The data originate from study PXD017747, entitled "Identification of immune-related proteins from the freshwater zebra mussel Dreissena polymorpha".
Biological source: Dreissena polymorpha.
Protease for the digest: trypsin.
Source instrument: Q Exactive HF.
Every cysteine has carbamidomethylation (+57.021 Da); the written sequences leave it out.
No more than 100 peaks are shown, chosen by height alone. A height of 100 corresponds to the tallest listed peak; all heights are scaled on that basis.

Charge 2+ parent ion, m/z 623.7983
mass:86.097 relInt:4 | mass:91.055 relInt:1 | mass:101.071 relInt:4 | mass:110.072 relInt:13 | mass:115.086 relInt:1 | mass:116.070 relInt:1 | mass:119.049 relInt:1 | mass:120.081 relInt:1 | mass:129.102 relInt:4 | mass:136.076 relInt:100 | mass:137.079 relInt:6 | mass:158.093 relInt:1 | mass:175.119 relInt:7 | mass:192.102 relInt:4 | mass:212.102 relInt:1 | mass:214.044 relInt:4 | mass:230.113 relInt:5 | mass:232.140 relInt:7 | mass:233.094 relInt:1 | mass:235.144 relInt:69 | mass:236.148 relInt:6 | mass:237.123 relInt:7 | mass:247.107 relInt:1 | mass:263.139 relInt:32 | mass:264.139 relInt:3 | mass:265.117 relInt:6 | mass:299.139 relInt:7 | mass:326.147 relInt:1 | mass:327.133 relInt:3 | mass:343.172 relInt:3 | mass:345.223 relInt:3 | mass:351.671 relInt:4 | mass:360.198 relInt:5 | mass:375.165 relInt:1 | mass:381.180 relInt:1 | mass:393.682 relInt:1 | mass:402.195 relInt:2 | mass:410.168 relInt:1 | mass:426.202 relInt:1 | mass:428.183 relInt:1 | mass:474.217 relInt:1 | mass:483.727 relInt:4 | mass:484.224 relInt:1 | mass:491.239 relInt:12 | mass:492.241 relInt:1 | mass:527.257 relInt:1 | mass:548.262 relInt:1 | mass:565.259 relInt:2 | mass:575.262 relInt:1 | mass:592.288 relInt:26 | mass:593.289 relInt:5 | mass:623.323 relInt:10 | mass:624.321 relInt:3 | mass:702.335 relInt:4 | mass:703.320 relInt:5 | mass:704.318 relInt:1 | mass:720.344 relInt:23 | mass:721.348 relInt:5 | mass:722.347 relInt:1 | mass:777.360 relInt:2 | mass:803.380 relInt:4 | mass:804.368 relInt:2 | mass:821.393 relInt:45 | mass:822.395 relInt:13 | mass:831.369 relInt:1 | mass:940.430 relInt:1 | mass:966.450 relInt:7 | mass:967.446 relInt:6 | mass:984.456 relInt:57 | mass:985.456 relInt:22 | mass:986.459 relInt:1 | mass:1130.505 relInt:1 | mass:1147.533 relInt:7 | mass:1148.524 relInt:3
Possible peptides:
  VYYTQTMQGR	99%
Elemental formula: C54H83N15O17S; Precursor mass error: +0.7 ppm; Explained intensity: 87%; Bond coverage: 8 of 9; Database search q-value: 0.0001; Protein: C1q domain-containing protein (DPMN_163973, A0A9D4EUZ5); Location: 85-94; Species: Dreissena polymorpha; Observed mass: 1245.582 Da
Matched peaks:
- 101.071: immonium Q
- 136.076: immonium Y
- 137.079: immonium Y isotope
- 158.093: y1-NH3
- 175.119: y1
- 212.102: int(TQ-H2O)
- 230.113: int(TQ)
- 232.140: y2
- 233.094: int(TM)
- 235.144: a2
- 236.148: a2 isotope
- 237.123: int(YT-CO)
- 247.107: int(YT-H2O)
- 263.139: b2
- 265.117: int(YT)
- 299.139: int(YY-CO)
- 327.133: int(YY)
- 343.172: y3-NH3
- 351.671: y6-H2O^2
- 360.198: y3
- 402.195: y7-H2O^2
- 410.168: int(YYT-H2O)
- 426.202: b3
- 428.183: int(YYT)
- 474.217: y4-NH3
- 483.727: y8-H2O^2
- 484.224: y8-H2O^2 isotope
- 491.239: y4
- 492.241: y4 isotope
- 565.259: y9-H2O^2
- 575.262: y5-NH3
- 592.288: y5
- 593.289: y5 isotope
- 702.335: y6-H2O
- 703.320: y6-NH3
- 704.318: y6-NH3 isotope
- 720.344: y6
- 721.348: y6 isotope
- 722.347: y6 2nd isotope
- 803.380: y7-H2O
- 804.368: y7-NH3
- 821.393: y7
- 822.395: y7 isotope
- 966.450: y8-H2O
- 967.446: y8-H2O isotope
- 984.456: y8
- 985.456: y8 isotope
- 986.459: y8 2nd isotope